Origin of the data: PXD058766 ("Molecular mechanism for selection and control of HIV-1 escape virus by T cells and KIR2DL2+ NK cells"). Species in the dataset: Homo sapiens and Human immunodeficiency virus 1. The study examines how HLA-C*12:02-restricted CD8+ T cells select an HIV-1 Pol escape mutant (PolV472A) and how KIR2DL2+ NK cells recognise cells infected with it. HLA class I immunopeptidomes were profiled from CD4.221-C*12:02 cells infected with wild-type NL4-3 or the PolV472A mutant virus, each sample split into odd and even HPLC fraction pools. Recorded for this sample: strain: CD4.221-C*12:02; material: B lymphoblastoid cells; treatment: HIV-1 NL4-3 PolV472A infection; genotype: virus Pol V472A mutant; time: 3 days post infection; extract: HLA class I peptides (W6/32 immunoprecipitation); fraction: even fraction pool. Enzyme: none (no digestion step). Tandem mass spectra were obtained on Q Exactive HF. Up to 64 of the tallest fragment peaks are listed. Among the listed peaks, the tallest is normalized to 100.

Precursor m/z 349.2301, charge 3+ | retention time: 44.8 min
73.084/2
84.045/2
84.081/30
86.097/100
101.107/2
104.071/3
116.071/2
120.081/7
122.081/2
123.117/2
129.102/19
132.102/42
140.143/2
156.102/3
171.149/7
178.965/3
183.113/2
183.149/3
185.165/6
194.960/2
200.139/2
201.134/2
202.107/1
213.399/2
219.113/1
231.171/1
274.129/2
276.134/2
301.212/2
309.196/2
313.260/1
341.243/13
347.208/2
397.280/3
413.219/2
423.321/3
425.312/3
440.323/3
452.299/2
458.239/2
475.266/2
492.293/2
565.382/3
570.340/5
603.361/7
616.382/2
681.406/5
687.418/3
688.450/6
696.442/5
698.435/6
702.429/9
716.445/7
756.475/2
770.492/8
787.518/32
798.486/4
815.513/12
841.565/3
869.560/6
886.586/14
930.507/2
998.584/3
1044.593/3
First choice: KAFQKIVVL (high, 99%)
Mods: none
Error: -1.0 ppm
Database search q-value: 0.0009
Neutral mass: 1044.668 Da
Annotated peaks: immonium Q-NH3 (84.045), immonium K-NH3 (84.081), immonium L/I (86.097), a1 (101.107), immonium F (120.081), y1 (132.102), b2-NH3 (183.113), b2 (200.139), internal-AF (219.113), y2 (231.171), internal-FQ (276.134), b3 (347.208), y4-H2O (425.312), internal-KIVV (440.323), b4-NH3 (458.239), b4 (475.266), b5 (603.361), a6 (688.450), b6-H2O (698.435), b6 (716.445), a7 (787.518), b7-NH3 (798.486), b7 (815.513)